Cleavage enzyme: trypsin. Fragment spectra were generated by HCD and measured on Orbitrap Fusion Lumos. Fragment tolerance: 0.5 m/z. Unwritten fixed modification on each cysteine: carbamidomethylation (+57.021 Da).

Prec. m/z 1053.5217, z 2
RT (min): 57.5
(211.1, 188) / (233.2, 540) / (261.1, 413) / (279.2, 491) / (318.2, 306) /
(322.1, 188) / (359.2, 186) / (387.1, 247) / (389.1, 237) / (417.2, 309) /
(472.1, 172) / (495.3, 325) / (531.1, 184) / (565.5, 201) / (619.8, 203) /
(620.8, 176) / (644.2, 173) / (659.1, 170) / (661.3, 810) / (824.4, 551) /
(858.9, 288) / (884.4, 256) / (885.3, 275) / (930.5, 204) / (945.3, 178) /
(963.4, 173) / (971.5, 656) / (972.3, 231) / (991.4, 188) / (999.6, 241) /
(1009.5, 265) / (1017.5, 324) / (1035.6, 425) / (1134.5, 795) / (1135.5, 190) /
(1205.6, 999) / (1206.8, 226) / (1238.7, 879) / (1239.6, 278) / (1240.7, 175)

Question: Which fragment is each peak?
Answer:
322.1 y2 +FR
661.3 y5 +PEL
824.4 y6 +Y
971.5 y7 +F
1134.5 y8 +Y
1205.6 y9 +A
261.1 b2 +M(+15.99)I
318.2 b3 +G
417.2 b4 +V
531.1 b5 +N
884.4 b8-NH3
233.2 a2
972.3 y7 13C
1206.8 y9 13C

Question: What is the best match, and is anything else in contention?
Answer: M(+15.99)IGVNQELAYFYPELFR (confidence 99%)

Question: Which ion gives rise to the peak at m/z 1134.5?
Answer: m/z 1134.5 is y8: the last 8 residues (YFYPELFR), charge 1+.

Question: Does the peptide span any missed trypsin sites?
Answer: Zero.

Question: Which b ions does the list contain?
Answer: b2, b3, b4 and b5.